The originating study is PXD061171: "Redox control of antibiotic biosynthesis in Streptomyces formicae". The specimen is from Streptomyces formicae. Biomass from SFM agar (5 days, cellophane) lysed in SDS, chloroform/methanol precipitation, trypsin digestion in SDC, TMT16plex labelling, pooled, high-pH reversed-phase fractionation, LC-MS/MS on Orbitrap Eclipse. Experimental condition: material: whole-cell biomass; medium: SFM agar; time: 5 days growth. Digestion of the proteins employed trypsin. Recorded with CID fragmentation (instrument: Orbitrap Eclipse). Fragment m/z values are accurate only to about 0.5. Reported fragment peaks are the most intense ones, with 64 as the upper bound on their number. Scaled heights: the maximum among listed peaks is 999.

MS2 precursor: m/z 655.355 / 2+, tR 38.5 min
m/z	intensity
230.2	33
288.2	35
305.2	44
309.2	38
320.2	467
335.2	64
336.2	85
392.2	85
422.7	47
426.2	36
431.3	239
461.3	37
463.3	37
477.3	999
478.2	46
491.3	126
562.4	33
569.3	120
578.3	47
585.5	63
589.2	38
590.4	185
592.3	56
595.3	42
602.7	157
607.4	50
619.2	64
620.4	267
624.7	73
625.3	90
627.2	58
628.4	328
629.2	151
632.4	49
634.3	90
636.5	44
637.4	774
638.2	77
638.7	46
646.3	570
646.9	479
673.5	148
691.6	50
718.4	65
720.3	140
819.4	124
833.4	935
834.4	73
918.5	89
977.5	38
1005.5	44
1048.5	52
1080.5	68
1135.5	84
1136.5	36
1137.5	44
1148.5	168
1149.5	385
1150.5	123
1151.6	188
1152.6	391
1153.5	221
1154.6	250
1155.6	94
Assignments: b1 = 392.2, a2 = 463.3, y5 = 477.3, y5 M+1 = 478.2, b2 = 491.3, a3 = 562.4, b3 = 590.4, y6 = 592.3, precursor-18^2 = 646.3, b5 = 718.4, y8 = 720.3, y9 = 819.4, b6 = 833.4, b6 M+1 = 834.4, y10 = 918.5, b8 = 977.5, b9 = 1048.5, b10 = 1135.5, b10 M+1 = 1136.5
Peptide call: [+304.2071]-SVVGADGSASR
How sure: high, 99%
PTMs: a TMTpro tag on the N-terminus
Intensity explained: 37%
Bonds covered: 8 of 10
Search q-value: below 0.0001
Species: Streptomyces formicae
Stretches of unproven order: G4-A5, G7-S8